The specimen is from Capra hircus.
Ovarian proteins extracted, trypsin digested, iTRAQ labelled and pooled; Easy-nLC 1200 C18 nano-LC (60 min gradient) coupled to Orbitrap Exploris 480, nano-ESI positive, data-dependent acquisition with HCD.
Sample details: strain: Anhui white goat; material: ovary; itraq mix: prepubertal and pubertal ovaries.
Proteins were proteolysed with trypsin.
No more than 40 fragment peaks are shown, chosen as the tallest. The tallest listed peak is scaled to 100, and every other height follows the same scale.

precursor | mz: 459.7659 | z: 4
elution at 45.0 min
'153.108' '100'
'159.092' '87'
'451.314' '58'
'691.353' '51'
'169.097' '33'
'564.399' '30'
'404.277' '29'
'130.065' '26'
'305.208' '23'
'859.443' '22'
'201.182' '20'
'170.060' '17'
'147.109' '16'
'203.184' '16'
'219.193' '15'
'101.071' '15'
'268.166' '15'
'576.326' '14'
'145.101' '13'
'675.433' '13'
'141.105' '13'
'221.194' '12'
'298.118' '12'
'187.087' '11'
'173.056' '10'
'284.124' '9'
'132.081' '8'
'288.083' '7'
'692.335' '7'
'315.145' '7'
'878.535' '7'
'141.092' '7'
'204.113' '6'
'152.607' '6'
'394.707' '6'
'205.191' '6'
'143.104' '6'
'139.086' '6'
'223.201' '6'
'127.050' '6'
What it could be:
- [iTRAQ8plex]-VGDDPAVWQLK[iTRAQ8plex] | 99%
Monoisotopic mass: 1835.0403 Da; Error: -3.1 ppm; Cleavages seen: 7 of 10; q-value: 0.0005; Observed mass: 1835.034 Da; Order taken from the database: G2-D3, P5-A6, W8-Q9
Matched peaks:
'153.108' '100' <unknown>
'159.092' '87' <W immonium>
'451.314' '58' <y1>
'691.353' '51' <b4>
'169.097' '33' <int(PA)>
'564.399' '30' <y2>
'404.277' '29' <b1>
'130.065' '26' <unknown>
'305.208' '23' <whole tag>
'859.443' '22' <b6>
'201.182' '20' <unknown>
'170.060' '17' <unknown>
'147.109' '16' <unknown>
'203.184' '16' <unknown>
'219.193' '15' <unknown>
'101.071' '15' <Q immonium>
'268.166' '15' <int(PAV)>
'576.326' '14' <b3>
'145.101' '13' <unknown>
'675.433' '13' <y3-NH3>
'141.105' '13' <unknown>
'221.194' '12' <unknown>
'298.118' '12' <unknown>
'187.087' '11' <unknown>
'173.056' '10' <int(GD)>
'284.124' '9' <int(DPA)>
'132.081' '8' <unknown>
'288.083' '7' <int(GDD)>
'692.335' '7' <unknown>
'315.145' '7' <int(WQ)>
'878.535' '7' <y4>
'141.092' '7' <unknown>
'204.113' '6' <unknown>
'152.607' '6' <unknown>
'394.707' '6' <unknown>
'205.191' '6' <unknown>
'143.104' '6' <unknown>
'139.086' '6' <unknown>
'223.201' '6' <unknown>
'127.050' '6' <unknown>